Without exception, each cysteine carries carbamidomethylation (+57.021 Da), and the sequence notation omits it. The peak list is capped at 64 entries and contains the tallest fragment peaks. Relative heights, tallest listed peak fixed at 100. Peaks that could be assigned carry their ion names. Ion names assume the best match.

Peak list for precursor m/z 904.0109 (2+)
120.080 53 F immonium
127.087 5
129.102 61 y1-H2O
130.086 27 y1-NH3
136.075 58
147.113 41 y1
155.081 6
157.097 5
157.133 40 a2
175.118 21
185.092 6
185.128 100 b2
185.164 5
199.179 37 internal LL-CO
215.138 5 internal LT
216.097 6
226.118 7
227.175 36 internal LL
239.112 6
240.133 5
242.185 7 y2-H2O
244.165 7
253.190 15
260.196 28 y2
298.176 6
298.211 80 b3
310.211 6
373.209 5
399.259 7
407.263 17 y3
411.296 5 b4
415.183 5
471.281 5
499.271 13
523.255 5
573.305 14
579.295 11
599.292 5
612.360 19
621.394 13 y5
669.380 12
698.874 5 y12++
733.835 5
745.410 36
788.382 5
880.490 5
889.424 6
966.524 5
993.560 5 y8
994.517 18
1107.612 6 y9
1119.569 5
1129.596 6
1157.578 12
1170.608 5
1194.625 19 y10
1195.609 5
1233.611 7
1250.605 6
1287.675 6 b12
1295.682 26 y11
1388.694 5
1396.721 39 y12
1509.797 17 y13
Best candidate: ALLLTTSNKEDTLFLK
Confidence: secure
Elemental formula: C82H139N19O26
Monoisotopic mass: 1806.0139 Da
Mass error: -3.7 ppm
Intensity explained: 63%
Bond coverage: 12 of 15
Protein match: Tax1-binding protein 1 homolog (Tax1bp1, Q3UKC1)
Location: 338-353
Organism: Mus musculus
Precursor neutral mass: 1806.007 Da

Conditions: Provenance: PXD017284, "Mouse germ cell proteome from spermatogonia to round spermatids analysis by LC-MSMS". Taxonomy: Mus musculus. The sample: material: male germ cells; fraction: fraction 4. Peptides were produced with trypsin as the protease. The spectra come from Q Exactive HF, and fragmentation was by HCD.